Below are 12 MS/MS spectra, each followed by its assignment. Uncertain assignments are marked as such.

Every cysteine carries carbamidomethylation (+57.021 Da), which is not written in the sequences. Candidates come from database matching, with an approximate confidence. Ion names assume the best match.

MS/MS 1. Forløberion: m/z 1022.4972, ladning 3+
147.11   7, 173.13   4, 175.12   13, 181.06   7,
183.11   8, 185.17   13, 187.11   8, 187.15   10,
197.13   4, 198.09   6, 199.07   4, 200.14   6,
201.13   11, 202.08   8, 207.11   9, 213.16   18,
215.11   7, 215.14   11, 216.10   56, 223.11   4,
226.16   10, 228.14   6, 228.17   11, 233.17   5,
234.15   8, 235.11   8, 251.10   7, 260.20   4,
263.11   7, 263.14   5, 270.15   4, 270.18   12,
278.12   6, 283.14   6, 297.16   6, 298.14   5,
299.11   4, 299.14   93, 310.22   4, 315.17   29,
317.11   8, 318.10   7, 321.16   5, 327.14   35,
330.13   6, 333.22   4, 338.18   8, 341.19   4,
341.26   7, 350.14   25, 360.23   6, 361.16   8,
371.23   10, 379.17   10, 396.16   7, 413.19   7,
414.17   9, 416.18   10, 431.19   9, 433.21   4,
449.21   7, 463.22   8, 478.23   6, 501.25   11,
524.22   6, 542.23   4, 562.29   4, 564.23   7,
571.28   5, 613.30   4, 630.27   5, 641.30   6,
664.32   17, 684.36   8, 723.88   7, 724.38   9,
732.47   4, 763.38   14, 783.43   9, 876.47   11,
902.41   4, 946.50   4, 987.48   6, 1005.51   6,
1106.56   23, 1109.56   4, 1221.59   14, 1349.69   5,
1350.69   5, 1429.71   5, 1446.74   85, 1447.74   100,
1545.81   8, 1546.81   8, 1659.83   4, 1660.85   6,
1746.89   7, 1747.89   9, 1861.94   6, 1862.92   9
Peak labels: none
Likeliest peptide: unidentified

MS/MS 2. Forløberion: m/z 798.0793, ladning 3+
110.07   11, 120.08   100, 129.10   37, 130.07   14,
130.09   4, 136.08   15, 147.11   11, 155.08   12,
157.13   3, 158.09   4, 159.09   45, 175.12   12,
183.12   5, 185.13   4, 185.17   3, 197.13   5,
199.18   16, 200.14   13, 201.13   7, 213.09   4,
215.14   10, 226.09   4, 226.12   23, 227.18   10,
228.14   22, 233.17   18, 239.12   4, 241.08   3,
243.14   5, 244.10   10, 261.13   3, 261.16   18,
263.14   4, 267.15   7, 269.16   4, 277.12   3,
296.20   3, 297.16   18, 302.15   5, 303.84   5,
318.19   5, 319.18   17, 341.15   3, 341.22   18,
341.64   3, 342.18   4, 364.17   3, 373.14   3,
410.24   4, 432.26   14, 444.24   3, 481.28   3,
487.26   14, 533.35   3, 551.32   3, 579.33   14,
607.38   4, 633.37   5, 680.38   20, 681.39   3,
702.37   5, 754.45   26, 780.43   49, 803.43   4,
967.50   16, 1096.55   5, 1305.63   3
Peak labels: none
Likeliest peptide: unknown

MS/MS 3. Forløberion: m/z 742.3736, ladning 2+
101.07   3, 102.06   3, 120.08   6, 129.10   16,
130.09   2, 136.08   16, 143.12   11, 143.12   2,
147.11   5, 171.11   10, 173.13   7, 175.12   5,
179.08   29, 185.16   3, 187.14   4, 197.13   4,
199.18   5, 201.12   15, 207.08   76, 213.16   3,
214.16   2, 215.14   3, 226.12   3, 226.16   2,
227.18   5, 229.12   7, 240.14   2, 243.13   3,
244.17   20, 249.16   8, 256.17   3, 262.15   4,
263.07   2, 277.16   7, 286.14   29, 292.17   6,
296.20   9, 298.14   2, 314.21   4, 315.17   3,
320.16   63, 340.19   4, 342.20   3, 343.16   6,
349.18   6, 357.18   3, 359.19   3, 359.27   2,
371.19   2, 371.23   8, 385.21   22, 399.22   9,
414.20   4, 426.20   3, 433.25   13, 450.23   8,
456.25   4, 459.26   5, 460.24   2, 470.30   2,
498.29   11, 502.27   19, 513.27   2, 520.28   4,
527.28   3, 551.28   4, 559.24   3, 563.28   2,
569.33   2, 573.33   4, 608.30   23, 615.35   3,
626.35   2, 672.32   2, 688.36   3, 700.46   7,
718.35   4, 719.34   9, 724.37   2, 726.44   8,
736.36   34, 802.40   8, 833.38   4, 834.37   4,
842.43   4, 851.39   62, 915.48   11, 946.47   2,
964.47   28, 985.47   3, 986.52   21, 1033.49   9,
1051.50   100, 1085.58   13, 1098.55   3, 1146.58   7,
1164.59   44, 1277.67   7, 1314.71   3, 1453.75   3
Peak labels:
ion	m/z
immonium Q	101.07
immonium Y	136.08
y1	175.12
y2	262.15
int ILS-H2O	296.20
int ILS	314.21
y3	349.18
int IDQ	357.18
int IDQG	414.20
y8^2+	426.20
y4	450.23
y5	551.28
y6	608.30
y7-H2O	718.35
y7-NH3	719.34
y7	736.36
y8-H2O	833.38
y8-NH3	834.37
y8	851.39
y9-H2O	946.47
y9	964.47
y10	1051.50
y11-H2O	1146.58
y11	1164.59
y12	1277.67
Likeliest peptide: [Acetyl]-YILSIDQGTTSSR as its M+1 isotope
Chance of being right: 0.90
Other possibilities: n/a

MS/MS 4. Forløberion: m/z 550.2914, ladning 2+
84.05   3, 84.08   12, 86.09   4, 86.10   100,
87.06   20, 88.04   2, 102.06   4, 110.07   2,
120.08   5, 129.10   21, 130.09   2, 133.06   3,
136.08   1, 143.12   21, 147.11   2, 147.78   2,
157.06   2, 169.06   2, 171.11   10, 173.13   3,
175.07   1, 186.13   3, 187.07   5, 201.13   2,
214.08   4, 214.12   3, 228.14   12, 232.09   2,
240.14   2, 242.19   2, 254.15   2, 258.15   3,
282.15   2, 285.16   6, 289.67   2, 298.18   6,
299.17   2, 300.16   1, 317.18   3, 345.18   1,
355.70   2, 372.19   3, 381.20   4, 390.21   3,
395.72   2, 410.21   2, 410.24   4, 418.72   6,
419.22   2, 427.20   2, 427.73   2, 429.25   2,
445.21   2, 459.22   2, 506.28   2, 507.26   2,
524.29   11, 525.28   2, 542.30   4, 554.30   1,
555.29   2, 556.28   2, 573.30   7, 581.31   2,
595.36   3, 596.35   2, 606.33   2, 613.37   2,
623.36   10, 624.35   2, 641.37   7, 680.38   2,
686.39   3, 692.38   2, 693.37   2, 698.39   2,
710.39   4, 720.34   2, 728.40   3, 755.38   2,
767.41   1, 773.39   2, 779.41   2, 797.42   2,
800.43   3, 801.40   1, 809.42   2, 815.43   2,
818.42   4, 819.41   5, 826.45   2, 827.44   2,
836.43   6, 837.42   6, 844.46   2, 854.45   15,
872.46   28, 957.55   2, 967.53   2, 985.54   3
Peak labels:
ion	m/z
immonium E-H2O	84.05
immonium K-NH3	84.08
immonium L/I	86.10
immonium N	87.06
immonium E	102.06
y1	133.06
a1	143.12
b1	171.11
y2-H2O	228.14
b2-H2O	282.15
y3-H2O	285.16
b2	300.16
b6-H2O^2+	390.21
b7-H2O^2+	418.72
b7-NH3^2+	419.22
b7^2+	427.73
y5-NH3	556.28
y5	573.30
b6-H2O	779.41
b6	797.42
y7	800.43
a7	826.45
b7-H2O	836.43
b7-NH3	837.42
b7	854.45
b8	967.53
Likeliest peptide: [Acetyl]-KELNRNGLN
Chance of being right: 0.90
Other possibilities: n/a

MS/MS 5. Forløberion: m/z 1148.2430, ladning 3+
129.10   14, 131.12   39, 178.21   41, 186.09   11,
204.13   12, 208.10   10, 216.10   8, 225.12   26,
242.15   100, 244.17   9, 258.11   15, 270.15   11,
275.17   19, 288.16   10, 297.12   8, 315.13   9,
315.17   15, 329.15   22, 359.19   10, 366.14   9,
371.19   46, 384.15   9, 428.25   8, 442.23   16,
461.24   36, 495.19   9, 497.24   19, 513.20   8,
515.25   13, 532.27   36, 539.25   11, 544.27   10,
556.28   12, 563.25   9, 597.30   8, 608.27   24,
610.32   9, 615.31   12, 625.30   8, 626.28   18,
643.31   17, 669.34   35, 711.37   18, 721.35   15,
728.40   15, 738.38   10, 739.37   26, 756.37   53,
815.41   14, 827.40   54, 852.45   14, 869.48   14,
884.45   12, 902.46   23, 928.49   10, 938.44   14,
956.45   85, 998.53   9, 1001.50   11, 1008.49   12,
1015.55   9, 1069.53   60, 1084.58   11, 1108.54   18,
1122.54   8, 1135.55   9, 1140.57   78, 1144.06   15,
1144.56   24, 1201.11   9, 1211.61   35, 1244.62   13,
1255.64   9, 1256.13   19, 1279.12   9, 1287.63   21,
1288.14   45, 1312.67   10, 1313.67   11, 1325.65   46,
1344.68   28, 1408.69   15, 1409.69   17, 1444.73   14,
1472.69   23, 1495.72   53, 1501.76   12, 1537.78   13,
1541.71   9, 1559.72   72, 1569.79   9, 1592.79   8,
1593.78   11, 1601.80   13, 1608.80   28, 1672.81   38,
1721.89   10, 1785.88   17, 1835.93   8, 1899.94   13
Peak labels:
ion	m/z
y1-H2O	129.10
int AN	186.09
y2	204.13
int SQ	216.10
b2-NH3	225.12
b2	242.15
int QE	258.11
int ISS-H2O	270.15
y3	275.17
int ISS	288.16
int EAN-H2O	297.12
int EAN	315.13
int NSL	315.17
int QEA	329.15
int SSIA	359.19
b3	371.19
int NSLI	428.25
b4	442.23
y5	461.24
y6-NH3	515.25
y6	532.27
b5-NH3	539.25
b5	556.28
y13-H2O^2+	597.30
a6	615.31
b6-H2O	625.30
b6-NH3	626.28
b6	643.31
y7	669.34
b7-H2O	738.38
b7-NH3	739.37
y9	827.40
b8-NH3	852.45
b8	869.48
y18-H2O^2+	884.45
y10-H2O	938.44
y10	956.45
y11	1069.53
y22^2+	1108.54
y23-NH3^2+	1135.55
y12	1140.57
y23^2+	1144.06
y23^2+ iso1	1144.56
y13	1211.61
y26-CH4SO^2+	1255.64
y26-CH4SO^2+ iso1	1256.13
y26-NH3^2+	1279.12
y26^2+	1287.63
y26^2+ iso1	1288.14
y14	1325.65
y15-CH4SO	1408.69
y15-CH4SO iso1	1409.69
y15	1472.69
y16-CH4SO	1495.72
y16-H2O	1541.71
y16	1559.72
y32-NH3^2+	1592.79
y17-CH4SO	1608.80
y17	1672.81
precursor^2+	1721.89
y18	1785.88
y19-CH4SO	1835.93
y19	1899.94
Likeliest peptide: LQEANSLISSIASQTNLLSM[Oxidation]NAAIEASHAGEAGK
Chance of being right: 0.95
Other possibilities: n/a

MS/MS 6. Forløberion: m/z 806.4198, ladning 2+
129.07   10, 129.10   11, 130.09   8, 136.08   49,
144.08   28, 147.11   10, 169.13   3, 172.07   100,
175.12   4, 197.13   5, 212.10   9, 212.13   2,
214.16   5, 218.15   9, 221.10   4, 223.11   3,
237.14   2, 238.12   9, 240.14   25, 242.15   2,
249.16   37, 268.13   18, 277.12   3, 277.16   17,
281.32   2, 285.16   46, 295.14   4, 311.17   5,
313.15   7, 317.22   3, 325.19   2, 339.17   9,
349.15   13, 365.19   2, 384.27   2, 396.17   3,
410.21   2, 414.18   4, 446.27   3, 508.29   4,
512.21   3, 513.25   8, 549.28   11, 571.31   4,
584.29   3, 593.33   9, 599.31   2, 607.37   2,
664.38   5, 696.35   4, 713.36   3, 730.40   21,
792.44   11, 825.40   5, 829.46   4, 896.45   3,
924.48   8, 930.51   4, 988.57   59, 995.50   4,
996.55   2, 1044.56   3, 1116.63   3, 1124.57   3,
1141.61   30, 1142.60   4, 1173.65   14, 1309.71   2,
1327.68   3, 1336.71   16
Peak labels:
ion	m/z
y1-H2O	129.10
y1-NH3	130.09
y1	147.11
y2	218.15
y3	317.22
y4	446.27
y10^2+	571.31
y5	593.33
y6-NH3	713.36
y6	730.40
y7	829.46
y8	930.51
y9	1044.56
y10	1141.61
y10 iso1	1142.60
y12	1327.68
Likeliest peptide: [Acetyl]-QLADPNTVHFEVAK as its M+1 isotope
Chance of being right: 0.90
Other possibilities: [Acetyl]-Q[Deamidated]LADPNTVHFEVAK [0.05]

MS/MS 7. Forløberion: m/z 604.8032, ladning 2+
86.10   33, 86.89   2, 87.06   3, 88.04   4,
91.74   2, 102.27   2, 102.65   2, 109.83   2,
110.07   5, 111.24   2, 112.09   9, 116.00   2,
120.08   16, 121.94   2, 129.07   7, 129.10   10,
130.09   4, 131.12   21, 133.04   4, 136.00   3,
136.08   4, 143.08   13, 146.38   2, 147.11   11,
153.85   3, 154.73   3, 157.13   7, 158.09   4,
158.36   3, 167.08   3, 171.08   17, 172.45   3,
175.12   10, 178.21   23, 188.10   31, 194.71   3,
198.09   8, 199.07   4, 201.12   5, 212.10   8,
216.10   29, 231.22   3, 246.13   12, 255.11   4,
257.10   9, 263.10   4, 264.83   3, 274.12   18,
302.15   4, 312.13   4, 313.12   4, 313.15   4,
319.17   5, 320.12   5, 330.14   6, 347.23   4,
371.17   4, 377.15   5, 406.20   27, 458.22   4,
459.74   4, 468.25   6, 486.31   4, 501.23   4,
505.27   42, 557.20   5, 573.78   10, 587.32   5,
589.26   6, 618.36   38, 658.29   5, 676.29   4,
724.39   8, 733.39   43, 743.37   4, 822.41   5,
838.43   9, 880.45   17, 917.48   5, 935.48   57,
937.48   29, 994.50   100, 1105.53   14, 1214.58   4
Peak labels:
ion	m/z
immonium L/I	86.10
immonium N	87.06
immonium F	120.08
y1-H2O	129.10
y1-NH3	130.09
immonium C(cam)	133.04
y1	147.11
a2	246.13
b2	274.12
int PNT	313.15
y3	347.23
y8-NH3^2+	459.74
y8^2+	468.25
int PNTFE	589.26
int PNTFES	676.29
y6	724.39
y7	838.43
y8-H2O	917.48
y8	935.48
Likeliest peptide: ICPNTFESIK
Chance of being right: 0.99
Other possibilities: n/a

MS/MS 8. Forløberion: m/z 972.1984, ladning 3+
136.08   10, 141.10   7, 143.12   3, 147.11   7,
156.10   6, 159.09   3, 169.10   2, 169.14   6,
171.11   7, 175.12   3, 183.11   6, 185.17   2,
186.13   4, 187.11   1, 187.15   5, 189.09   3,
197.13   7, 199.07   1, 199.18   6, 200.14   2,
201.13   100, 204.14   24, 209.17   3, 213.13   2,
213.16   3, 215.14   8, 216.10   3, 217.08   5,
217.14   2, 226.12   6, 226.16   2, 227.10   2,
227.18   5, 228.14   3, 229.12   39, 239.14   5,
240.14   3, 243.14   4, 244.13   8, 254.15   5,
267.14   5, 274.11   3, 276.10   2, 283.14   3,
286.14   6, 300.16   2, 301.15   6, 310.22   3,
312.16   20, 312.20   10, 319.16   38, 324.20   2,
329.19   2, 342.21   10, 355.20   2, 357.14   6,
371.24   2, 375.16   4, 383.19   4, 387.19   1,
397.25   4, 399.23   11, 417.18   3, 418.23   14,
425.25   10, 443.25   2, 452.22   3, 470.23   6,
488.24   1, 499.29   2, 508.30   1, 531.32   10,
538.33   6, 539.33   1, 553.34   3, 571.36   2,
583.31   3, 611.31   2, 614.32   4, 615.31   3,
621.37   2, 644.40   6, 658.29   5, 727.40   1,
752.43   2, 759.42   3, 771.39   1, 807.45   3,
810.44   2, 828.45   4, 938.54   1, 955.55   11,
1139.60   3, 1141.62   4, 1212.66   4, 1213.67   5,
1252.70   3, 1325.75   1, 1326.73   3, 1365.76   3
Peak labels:
ion	m/z
int LG-CO	143.12
y1	147.11
int PV-CO	169.14
int LG	171.11
int LV-CO	185.17
y2-H2O	186.13
y2-NH3	187.11
int TI-CO	187.15
int SE-CO	189.09
int PV	197.13
int SE-H2O	199.07
int IL-CO	199.18
a2	201.13
y2	204.14
int LV	213.16
int TI	215.14
int SE	217.08
int EP	227.10
int IL	227.18
b2	229.12
int DK	244.13
int SEG	274.11
int GMS	276.10
y3-H2O	301.15
int PVD	312.16
y3	319.16
b3-H2O	324.20
b3	342.21
a4	371.24
int SEGT	375.16
int GEPV	383.19
b4	399.23
y4	418.23
int PVDI	425.25
int ITLD	443.25
y5	531.32
int PVDIL	538.33
int PVDIL iso1	539.33
y6	644.40
y9	955.55
y11	1141.62
y12	1212.66
y12 iso1	1213.67
y13	1325.75
y13 iso1	1326.73
Likeliest peptide: DILGMSEGTIITLDKLAGEPVDILVN[Deamidated]GK as its M+2 isotope
Chance of being right: 0.99
Other possibilities: n/a

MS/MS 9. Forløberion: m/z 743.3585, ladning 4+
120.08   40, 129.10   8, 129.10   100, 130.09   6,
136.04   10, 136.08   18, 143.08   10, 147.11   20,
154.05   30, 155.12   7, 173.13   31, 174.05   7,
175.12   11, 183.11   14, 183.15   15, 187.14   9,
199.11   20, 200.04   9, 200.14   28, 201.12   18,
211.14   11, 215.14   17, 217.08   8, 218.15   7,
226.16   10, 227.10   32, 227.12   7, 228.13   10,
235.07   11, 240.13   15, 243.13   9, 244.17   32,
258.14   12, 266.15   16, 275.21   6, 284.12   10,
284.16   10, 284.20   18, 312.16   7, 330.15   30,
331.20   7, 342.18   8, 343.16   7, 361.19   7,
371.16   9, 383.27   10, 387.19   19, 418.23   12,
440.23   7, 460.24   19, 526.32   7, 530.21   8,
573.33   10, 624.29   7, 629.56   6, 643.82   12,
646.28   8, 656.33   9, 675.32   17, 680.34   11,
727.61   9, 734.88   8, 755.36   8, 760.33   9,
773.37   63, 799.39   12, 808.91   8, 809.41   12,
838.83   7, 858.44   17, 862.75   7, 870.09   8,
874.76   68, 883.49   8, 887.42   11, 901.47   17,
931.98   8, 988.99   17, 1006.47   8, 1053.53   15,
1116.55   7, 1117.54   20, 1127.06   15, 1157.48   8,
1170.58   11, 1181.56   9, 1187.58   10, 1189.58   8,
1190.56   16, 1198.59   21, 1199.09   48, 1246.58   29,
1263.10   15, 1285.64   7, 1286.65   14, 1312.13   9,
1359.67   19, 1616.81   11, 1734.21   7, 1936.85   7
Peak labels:
ion	m/z
immonium F	120.08
y1-H2O	129.10
y1-NH3	130.09
y1	147.11
a2	173.13
b2-H2O	183.11
b2	201.12
y2-H2O	226.16
y2	244.17
int PEG	284.12
b3-CH4SO	284.16
b3-H2O	330.15
y3	331.20
int NFV	361.19
int PEGS	371.16
y7^2+	387.19
y4	418.23
int PEESS	530.21
int PEGSFQ	646.28
y23^4+	656.33
y12^2+	680.34
y7-H2O	755.36
y7	773.37
y21^3+	799.39
y14^2+	808.91
y14^2+ iso1	809.41
y15^2+	858.44
y23^3+	874.76
y8	901.47
y16^2+	931.98
y17^2+	988.99
y10	1117.54
y21-H2O^2+	1189.58
b11-CH4SO	1190.56
y21^2+	1198.59
y21^2+ iso1	1199.09
y11	1246.58
y22^2+	1263.10
y12	1359.67
y14	1616.81
Likeliest peptide: ISM[Oxidation]PEGSFQNFVEKIESEKPEESSPK as its M+1 isotope
Chance of being right: 0.90
Other possibilities: n/a

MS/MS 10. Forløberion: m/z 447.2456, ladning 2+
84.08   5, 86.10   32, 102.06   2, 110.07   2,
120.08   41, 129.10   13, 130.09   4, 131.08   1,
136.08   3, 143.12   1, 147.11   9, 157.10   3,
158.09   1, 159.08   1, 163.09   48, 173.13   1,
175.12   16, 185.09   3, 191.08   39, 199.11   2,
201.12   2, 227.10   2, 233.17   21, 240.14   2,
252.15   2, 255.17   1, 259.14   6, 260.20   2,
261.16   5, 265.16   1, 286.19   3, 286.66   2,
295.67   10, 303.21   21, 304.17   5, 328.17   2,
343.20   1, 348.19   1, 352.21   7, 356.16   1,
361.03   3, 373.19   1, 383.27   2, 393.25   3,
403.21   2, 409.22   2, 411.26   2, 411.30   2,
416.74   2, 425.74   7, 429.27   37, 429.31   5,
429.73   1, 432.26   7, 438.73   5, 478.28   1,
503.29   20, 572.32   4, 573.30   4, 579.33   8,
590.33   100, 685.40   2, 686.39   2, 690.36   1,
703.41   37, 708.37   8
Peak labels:
ion	m/z
immonium K-NH3	84.08
immonium L/I	86.10
immonium E	102.06
immonium F	120.08
int SA-CO	131.08
y1-NH3	158.09
int SA	159.08
int LS-CO	173.13
y1	175.12
int LS	201.12
y4^2+	252.15
y2-NH3	286.19
y5-H2O^2+	286.66
y5^2+	295.67
y2	303.21
y6-H2O^2+	343.20
y6^2+	352.21
y3	432.26
y4	503.29
y5-H2O	572.32
y5-NH3	573.30
y5	590.33
y6-H2O	685.40
y6-NH3	686.39
y6	703.41
Likeliest peptide: [Acetyl]-FLSAEKR as its M+1 isotope
Chance of being right: 0.90
Other possibilities: n/a

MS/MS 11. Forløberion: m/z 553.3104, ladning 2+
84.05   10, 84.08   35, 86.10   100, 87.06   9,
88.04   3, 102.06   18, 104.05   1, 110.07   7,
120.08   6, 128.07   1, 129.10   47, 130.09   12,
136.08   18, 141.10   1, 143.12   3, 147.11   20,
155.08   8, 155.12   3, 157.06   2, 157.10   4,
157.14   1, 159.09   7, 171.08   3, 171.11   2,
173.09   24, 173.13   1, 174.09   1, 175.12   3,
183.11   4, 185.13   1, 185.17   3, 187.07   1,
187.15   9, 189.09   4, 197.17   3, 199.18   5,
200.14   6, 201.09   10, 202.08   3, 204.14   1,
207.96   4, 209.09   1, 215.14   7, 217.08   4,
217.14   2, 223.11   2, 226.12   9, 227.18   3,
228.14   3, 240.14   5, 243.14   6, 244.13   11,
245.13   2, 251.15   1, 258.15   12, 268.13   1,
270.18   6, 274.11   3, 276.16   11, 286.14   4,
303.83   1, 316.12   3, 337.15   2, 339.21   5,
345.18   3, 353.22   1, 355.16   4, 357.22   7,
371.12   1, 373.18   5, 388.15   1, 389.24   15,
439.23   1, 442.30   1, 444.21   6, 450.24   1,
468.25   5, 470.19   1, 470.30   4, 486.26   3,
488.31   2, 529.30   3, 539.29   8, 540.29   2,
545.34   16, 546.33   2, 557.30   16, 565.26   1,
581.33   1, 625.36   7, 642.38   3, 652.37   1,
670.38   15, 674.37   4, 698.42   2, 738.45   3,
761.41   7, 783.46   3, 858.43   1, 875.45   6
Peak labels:
ion	m/z
immonium E-H2O	84.05
immonium K-NH3	84.08
immonium L/I	86.10
immonium N	87.06
immonium E	102.06
y1-H2O	129.10
y1-NH3	130.09
y1	147.11
y2-H2O	258.15
y2	276.16
int KEN[Deamidated]-H2O	355.16
int KEN[Deamidated]	373.18
y3	389.24
y4-H2O	486.26
y6	761.41
y7-NH3	858.43
y7	875.45
Likeliest peptide: KVNKEN[Deamidated]IEK as its M+3 isotope
Chance of being right: 0.90
Other possibilities: KVN[Deamidated]KEN[Deamidated]IEK as its M+2 isotope [0.05]

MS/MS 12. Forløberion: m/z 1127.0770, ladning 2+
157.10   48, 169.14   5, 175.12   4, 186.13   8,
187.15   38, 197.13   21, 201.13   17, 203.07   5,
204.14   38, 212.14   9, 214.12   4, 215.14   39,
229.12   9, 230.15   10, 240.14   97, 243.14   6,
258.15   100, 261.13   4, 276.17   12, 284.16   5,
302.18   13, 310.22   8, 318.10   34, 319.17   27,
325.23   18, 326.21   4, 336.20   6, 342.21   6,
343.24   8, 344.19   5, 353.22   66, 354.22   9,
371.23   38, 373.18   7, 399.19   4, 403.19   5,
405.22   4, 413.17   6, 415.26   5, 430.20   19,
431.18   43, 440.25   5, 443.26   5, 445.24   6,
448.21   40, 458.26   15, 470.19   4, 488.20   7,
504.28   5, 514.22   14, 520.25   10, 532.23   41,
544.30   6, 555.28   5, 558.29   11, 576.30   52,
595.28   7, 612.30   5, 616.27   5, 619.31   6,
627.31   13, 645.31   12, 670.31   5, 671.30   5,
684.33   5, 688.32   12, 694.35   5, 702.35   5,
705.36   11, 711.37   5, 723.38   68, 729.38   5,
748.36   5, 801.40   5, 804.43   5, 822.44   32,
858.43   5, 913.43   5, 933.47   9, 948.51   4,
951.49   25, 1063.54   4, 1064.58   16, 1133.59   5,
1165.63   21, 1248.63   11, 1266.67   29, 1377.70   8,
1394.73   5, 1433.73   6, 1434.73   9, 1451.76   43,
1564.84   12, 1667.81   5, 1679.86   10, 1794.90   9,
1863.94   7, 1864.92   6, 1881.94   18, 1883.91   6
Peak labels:
ion	m/z
y2-H2O	186.13
y2	204.14
int TIS-H2O	284.16
int TIS	302.18
int SDD	318.10
y3	319.17
int LEV	342.21
int TLE	344.19
int KED	373.18
int FKE	405.22
y4-H2O	430.20
y4-NH3	431.18
int TLEV	443.26
int TTLE	445.24
y4	448.21
int EVFK	504.28
int FKED	520.25
y5-H2O	558.29
y5	576.30
y6-H2O	705.36
y6	723.38
y7-H2O	804.43
y7	822.44
y8-H2O	933.47
y8	951.49
y9	1064.58
y10	1165.63
y11	1266.67
y12-NH3	1377.70
y12	1394.73
y13-H2O	1433.73
y13-NH3	1434.73
y13	1451.76
y14	1564.84
y15	1679.86
y16	1794.90
y17-NH3	1864.92
y17	1881.94
Likeliest peptide: [Acetyl]-LTISDDLGQTTLEVFKEDGK as its M+2 isotope
Chance of being right: 0.99
Other possibilities: n/a

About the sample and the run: Material from Borreliella burgdorferi was analysed.